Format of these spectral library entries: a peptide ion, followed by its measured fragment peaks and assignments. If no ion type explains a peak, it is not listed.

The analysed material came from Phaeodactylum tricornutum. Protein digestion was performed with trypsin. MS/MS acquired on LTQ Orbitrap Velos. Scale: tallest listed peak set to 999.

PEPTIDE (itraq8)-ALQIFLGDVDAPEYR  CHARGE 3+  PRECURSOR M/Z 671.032
[101.07, 46] "Q immonium"
[136.08, 39] "Y immonium"
[175.12, 108] "y1"
[187.11, 32] "internal-DV-CO"
[215.10, 35] "internal-DV"
[227.10, 26] "internal-PE"
[233.16, 71] "internal-IF-CO"
[242.15, 41] "internal-LQ"
[261.16, 44] "internal-IF"
[272.13, 17] "internal-GDV"
[282.64, 34] "y4++"
[286.14, 79] "internal-LGD"
[338.18, 163] "y2"
[376.25, 229] "b1"
[387.15, 32] "internal-GDVD"
[433.21, 44] "internal-FLGD"
[489.33, 257] "b2"
[547.25, 89] "y4-NH3"
[564.28, 234] "y4"
[589.40, 53] "a3"
[617.39, 999] "b3"
[635.31, 546] "y5"
[702.48, 51] "a4"
[730.47, 691] "b4"
[750.34, 354] "y6"
[849.41, 190] "y7"
[877.54, 348] "b5"
[964.44, 156] "y8"
[990.62, 44] "b6"
[1021.46, 608] "y9"
[1134.54, 215] "y10"
[1162.67, 89] "b8"
[1281.61, 90] "y11"
Conf.: near certain, 99%

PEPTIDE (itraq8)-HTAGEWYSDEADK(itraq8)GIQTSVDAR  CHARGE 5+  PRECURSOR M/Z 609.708
[101.07, 141] "Q immonium"
[102.06, 227] "E immonium"
[136.08, 519] "Y immonium"
[159.09, 305] "W immonium"
[245.08, 143] "internal-DE"
[246.16, 586] "y2"
[305.21, 354] "intact tag"
[307.68, 112] "b3++"
[361.18, 233] "y3"
[379.69, 184] "y7-H2O++"
[400.71, 358] "b5++"
[442.26, 124] "b1"
[460.25, 208] "y4"
[493.75, 940] "b6++"
[547.28, 561] "y5"
[575.28, 583] "b7++"
[605.36, 213] "internal-DK(itraq8)G"
[618.80, 210] "b8++"
[648.33, 933] "y6"
[667.30, 137] "b9-H2O++"
[667.81, 152] "b9-H2O++ isotope"
[676.31, 673] "b9++"
[676.82, 689] "b9++ isotope"
[700.34, 226] "b13+++"
[700.68, 358] "b13+++ isotope"
[719.35, 418] "b14+++"
[719.69, 685] "b14+++ isotope"
[740.84, 533] "b10++"
[741.33, 568] "b10++ isotope"
[747.41, 205] "y11++"
[747.91, 248] "y11++ isotope"
[758.38, 260] "y7-H2O"
[759.36, 238] "y7-NH3"
[776.39, 999] "y7"
[782.93, 180] "y12++"
[783.43, 220] "y12++ isotope"
[800.42, 268] "b5"
[833.87, 144] "b12++"
[834.37, 181] "b12++ isotope"
[946.50, 203] "y9"
[948.48, 116] "y15++"
[948.99, 205] "y15++ isotope"
[986.49, 232] "b6"
Conf.: near certain, 99%

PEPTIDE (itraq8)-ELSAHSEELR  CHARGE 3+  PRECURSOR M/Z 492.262
[102.06, 142] "E immonium"
[110.07, 999] "H immonium"
[175.12, 403] "y1"
[288.20, 374] "y2"
[305.21, 262] "intact tag"
[376.69, 130] "y6-H2O++"
[385.69, 325] "y6++"
[434.25, 540] "b1"
[486.26, 209] "precursor-H2O+++"
[546.29, 182] "y4"
[547.34, 237] "b2"
[616.36, 207] "b3-H2O"
[633.32, 870] "y5"
[687.40, 110] "b4-H2O"
[705.41, 375] "b4"
[770.38, 291] "y6"
[841.41, 128] "y7"
Conf.: near certain, 99%

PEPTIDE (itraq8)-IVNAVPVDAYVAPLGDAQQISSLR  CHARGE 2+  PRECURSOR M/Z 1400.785
[175.12, 197] "y1"
[214.12, 44] "internal-VN"
[285.16, 44] "internal-VNA"
[312.15, 166] "internal-PVD"
[383.19, 153] "internal-PVDA"
[390.30, 190] "a1"
[418.29, 999] "b1"
[462.27, 80] "y4"
[489.37, 77] "a2"
[517.36, 335] "b2"
[546.25, 99] "internal-PVDAY"
[575.35, 36] "y5"
[603.40, 71] "a3"
[631.40, 825] "b3"
[645.33, 51] "internal-PVDAYV"
[674.45, 230] "a4"
[702.44, 891] "b4"
[773.52, 62] "a5"
[801.51, 331] "b5"
[884.48, 39] "y8-H2O"
[902.51, 841] "y8"
[1000.51, 57] "y19++"
[1074.56, 54] "y10"
[1267.67, 69] "y12-NH3"
[1284.69, 255] "y12"
[1355.74, 147] "y13"
[1454.79, 66] "y14"
[1688.90, 367] "y16"
[1803.92, 42] "y17"
[1982.01, 41] "y19-H2O"
Conf.: near certain, 99%

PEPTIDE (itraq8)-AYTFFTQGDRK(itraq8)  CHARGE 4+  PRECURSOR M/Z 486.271
[136.08, 362] "Y immonium"
[305.21, 111] "intact tag"
[376.25, 504] "b1"
[390.24, 82] "y4++"
[445.76, 36] "y5-NH3++"
[451.32, 190] "y1"
[454.27, 188] "y5++"
[481.76, 89] "precursor-H2O++++"
[482.02, 92] "precursor-NH3++++"
[504.79, 681] "y6++"
[511.32, 61] "a2"
[539.31, 309] "b2"
[569.32, 85] "y7-H2O++"
[578.32, 999] "y7++"
[622.35, 174] "b3-H2O"
[640.36, 199] "b3"
[642.85, 37] "y8-H2O++"
[643.35, 38] "y8-NH3++"
[651.86, 537] "y8++"
[702.37, 179] "y9++"
[783.91, 38] "y10++"
[787.42, 101] "b4"
Conf.: near certain, 99%